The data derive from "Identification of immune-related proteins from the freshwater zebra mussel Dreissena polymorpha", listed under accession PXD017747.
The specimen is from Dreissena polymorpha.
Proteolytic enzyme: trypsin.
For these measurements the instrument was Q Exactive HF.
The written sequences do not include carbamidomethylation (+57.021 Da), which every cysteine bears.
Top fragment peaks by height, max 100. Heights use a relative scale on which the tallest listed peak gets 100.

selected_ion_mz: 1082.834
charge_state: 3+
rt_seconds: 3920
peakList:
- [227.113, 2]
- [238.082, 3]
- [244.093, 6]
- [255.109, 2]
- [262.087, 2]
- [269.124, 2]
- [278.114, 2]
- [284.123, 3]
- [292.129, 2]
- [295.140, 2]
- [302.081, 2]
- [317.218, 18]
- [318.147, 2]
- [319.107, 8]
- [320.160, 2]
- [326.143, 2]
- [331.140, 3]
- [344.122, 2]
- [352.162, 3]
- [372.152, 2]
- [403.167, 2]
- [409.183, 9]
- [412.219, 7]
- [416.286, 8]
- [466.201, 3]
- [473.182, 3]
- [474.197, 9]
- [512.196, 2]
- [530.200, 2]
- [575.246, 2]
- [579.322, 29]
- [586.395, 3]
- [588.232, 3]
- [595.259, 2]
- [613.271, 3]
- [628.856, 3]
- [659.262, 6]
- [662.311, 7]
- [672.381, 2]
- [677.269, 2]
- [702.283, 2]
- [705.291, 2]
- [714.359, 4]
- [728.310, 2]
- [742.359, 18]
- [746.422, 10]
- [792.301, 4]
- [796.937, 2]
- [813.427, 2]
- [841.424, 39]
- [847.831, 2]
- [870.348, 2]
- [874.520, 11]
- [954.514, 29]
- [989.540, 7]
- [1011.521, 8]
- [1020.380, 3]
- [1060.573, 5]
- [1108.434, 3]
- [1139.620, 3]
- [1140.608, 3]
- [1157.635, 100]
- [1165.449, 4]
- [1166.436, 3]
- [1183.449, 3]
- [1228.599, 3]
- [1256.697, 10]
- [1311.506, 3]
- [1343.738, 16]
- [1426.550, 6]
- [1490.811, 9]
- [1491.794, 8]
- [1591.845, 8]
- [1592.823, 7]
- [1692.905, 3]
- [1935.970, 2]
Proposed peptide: GM[Oxidation]GGPGGFDGGNYQDQTTFSVPADKCGLVIGK
Confidence: confident, 99%
Modified residues: oxidation on M2; Backbone bonds with an ion: 23 of 31; Source protein: K Homology domain-containing protein (DPMN_150610, A0A9D4FE32); Protein positions: 400-431; Residues the ladder does not order: G1-G3, P5-G6, G10-N12, G27-L28, I30-K32
Peak assignments:
y3 317.218
y4 416.286
y6 586.395
y7 746.422
y8 874.520
y9 989.540
y10 1060.573
y11 1157.635
y11^2 579.322
y12 1256.697
y12^2 628.856
y13 1343.738
y13^2 672.381
y14 1490.811
y15 1591.845
y16 1692.905
y18 1935.970
b3 262.087
b4 319.107
b6 473.182
b7 530.200
b8 677.269
b9 792.301
b12 1020.380
b13 1183.449
b14 1311.506
b15 1426.550
y11-H2O 1139.620
y11-NH3 1140.608
b4-CH4SO 255.109
b5-CH4SO 352.162
b6-CH4SO 409.183
b7-H2O 512.196
b8-CH4SO 613.271
b8-H2O 659.262
b13-H2O 1165.449
b13-NH3 1166.436
int(QD) 244.093
int(GGPG) 269.124
int(NY) 278.114
int(PAD) 284.123
int(YQ) 292.129
int(DGGN) 344.122
int(QDQ) 372.152
int(PADK) 412.219
int(PGGFD) 474.197